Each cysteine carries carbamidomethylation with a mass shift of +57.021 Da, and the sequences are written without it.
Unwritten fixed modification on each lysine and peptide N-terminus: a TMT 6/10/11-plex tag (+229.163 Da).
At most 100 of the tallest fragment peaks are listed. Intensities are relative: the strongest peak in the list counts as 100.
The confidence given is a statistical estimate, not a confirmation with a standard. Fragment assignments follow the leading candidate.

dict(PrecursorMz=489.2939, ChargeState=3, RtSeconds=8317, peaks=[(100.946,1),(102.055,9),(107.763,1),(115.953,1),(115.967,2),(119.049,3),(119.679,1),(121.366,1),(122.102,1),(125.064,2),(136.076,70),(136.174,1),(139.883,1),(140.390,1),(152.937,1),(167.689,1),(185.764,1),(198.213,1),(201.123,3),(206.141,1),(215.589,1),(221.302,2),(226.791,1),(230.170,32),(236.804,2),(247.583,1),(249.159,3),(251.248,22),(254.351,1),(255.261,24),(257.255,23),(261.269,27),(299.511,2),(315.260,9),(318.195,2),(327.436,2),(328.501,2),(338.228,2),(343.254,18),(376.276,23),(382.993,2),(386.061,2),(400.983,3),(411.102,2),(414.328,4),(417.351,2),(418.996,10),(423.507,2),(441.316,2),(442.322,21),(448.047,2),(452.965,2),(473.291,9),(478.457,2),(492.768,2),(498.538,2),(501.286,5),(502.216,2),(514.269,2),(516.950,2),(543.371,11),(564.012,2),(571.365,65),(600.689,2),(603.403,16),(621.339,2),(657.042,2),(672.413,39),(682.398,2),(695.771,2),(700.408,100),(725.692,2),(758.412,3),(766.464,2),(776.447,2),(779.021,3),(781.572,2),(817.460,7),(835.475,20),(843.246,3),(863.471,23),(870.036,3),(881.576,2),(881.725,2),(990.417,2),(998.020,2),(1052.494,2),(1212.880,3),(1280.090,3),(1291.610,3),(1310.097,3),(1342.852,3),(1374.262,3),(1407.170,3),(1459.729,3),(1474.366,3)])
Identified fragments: y1 (376.28) | y3 (603.40) | y4 (766.46) | b1 (343.25) | b2 (442.32) | b3 (571.37) | b4 (700.41) | b5 (863.47) | y2-NH3 (473.29) | b4-H2O (682.40) | a1 (315.26) | a2 (414.33) | a3 (543.37) | a4 (672.41) | a5 (835.48) | immonium E (102.06) | immonium Y (136.08) | cleaved tag (230.17)
Ranking:
1. LVEEYLNK (near certain, 99%)
PTMs: only the fixed ones; Elemental formula: C62[13C]8H114N12[15N]2O19; Intensity explained: 65%; Measured neutral mass: 1464.860 Da

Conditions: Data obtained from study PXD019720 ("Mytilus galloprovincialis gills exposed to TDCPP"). Origin (species): Mytilus galloprovincialis. Sample details: run type: fraction series; material: gills; mixed conditions: control, solvent control (acetone) and TDCPP 10 µg/L at 7 and 28 days; extract: high pH reversed-phase peptide fraction; fraction: fraction 4. The enzyme used for digestion was trypsin. Measured on LTQ Orbitrap Elite.